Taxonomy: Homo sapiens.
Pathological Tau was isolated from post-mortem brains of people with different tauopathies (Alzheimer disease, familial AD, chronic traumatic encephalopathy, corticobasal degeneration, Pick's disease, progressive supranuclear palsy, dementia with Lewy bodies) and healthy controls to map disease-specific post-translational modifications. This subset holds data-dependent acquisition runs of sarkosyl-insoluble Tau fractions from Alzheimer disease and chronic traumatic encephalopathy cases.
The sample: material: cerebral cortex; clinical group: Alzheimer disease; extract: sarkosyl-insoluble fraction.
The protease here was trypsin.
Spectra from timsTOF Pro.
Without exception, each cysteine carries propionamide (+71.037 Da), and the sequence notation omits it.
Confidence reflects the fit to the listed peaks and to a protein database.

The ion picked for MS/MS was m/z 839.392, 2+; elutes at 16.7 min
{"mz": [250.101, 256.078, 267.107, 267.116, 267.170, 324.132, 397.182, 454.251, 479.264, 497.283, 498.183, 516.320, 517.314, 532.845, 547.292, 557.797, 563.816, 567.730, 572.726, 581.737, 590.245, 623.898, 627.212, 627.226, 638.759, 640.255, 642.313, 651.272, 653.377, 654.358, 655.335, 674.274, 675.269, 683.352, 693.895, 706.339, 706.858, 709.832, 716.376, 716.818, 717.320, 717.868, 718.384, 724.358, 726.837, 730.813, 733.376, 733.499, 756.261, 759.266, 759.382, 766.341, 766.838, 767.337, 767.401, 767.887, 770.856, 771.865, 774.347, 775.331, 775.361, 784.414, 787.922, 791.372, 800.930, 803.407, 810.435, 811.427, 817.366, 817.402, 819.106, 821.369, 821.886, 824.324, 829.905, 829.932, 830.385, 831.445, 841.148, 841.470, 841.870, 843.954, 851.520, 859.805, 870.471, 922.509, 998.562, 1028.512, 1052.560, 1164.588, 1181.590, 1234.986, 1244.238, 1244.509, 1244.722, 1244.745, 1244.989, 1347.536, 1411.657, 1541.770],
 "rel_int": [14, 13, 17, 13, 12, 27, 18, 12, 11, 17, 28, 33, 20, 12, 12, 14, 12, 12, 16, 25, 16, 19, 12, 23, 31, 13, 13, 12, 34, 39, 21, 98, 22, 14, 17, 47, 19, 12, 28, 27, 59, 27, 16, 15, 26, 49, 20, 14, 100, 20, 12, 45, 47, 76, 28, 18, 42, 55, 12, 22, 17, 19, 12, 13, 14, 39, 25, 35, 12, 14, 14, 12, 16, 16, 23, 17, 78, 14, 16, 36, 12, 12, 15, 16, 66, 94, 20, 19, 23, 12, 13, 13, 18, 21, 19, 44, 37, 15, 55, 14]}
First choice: HEGCEEPATHNALAK
Match confidence: 99%
PTMs: only the fixed ones
Molecular formula: C69H108N22O25S
Calculated monoisotopic mass: 1676.7577 Da
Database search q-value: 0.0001
Observed mass: 1676.769 Da
Termini: one end was not made by the enzyme
Stretches of unproven order: P7-T9
Identified fragments: 267.107 b2, 324.132 b3, 498.183 b4, 516.320 y5, 572.726 b10-H2O(2+), 581.737 b10(2+), 627.212 b5, 638.759 b11(2+), 653.377 y6, 674.274 b12(2+), 706.339 y13(2+), 730.813 b13(2+), 756.261 b6, 766.341 b14(2+), 766.838 b14(2+) 13C, 767.337 b14(2+) 13C2, 770.856 y14(2+), 830.385 precursor-H2O(2+), 922.509 y9, 1347.536 b12, 1411.657 y13